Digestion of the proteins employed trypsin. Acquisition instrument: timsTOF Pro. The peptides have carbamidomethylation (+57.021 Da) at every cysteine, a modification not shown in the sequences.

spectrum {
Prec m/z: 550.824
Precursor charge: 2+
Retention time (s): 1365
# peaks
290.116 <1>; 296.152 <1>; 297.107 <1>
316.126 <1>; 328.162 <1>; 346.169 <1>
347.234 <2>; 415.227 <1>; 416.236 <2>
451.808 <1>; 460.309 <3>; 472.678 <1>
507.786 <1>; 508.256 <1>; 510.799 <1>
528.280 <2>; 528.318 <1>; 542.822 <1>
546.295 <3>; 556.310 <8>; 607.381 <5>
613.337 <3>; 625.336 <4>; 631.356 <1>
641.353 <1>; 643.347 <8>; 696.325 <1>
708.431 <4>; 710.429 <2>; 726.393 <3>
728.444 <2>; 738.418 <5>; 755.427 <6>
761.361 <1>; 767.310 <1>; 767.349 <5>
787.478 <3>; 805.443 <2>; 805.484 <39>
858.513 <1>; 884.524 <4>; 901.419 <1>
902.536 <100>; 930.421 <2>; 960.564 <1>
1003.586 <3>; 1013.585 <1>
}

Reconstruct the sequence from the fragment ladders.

Precursor m/z = 550.824, charge = 2+, neutral mass = 1099.633 Da.

y fragments, read from the C-terminus, starting with one water and one proton (19.018):
y ion 347.234: +328.216 = a stretch of undetermined residues
y ion 460.309: +113.075 = L/I
y ion 607.381: +147.072 = F
y ion 708.431: +101.050 = T
y ion 805.484: +97.053 = P
y ion 902.536: +97.052 = P
y ion 1003.586: +101.050 = T
What remains between the final y ion and the whole peptide (MH+)? 97.05 = P

So far the sequence reads PTPPTFL{328.216}, with masses in place of the unread parts. L = Leu or Ile.

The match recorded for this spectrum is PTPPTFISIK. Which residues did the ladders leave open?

SIK weighs 328.211, for the gap of 328.216.
Its calculated mass is 1099.628 Da, and the precursor gives 1099.633.

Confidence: near certain, 99%
What each peak is:
347.234,y3
460.309,y4
607.381,y5
708.431,y6
805.484,y7
902.536,y8
1003.586,y9
787.478,y7-H2O
884.524,y8-H2O
546.295,internal-PTFIS
556.310,internal-PPTFI
643.347,internal-PPTFIS